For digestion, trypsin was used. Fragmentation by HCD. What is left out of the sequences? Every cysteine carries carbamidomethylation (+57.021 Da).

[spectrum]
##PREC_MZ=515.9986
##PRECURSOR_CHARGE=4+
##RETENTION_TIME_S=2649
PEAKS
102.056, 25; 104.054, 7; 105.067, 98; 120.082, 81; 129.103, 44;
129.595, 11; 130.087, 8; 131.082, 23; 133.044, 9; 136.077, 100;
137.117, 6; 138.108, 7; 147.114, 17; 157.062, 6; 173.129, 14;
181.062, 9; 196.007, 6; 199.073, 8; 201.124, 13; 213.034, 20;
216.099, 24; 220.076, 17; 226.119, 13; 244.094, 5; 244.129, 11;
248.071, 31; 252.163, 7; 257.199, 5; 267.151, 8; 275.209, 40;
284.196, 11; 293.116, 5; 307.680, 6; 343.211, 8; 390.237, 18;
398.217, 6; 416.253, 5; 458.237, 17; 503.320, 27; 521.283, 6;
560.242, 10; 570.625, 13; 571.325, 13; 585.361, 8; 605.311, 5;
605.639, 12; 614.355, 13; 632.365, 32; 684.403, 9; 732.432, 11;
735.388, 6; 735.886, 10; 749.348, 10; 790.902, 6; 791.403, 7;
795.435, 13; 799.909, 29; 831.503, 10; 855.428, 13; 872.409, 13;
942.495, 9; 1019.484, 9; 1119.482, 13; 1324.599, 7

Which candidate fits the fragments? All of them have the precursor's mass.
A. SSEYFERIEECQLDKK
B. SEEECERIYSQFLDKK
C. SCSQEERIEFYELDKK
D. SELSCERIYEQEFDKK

Answer: C
Totals of matched b and y ions: 7 for A, 7 for B, 16 for C and 4 for D.

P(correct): 99%
Interpreted peaks: immonium Y 136.077; immonium F 120.082; y_1-H2O 129.103; y_2 275.209; y_5 632.365; b_2 248.071; y_12++ 799.909; y_4 503.320; immonium E 102.056; int. SQ 216.099; y_3 390.237; y_1 147.114; a_2 220.076; y_13-NH3++ 855.428; y_6 795.435; y_5-H2O 614.355; b_9 1119.482; int. DK 244.129; y_2-NH3++ 129.595; b_9++ 560.242; y_11++ isotope 735.886; immonium C(cam) 133.044; y_7 942.495; y_1-NH3 130.087; y_2++ 138.108; y_4++ 252.163; y_12-NH3++ 791.403; y_11++ 735.388; y_12-H2O++ 790.902; y_5-H2O++ 307.680; y_6++ 398.217; int. YE 293.116; y_2-H2O 257.199; y_14+++ 605.311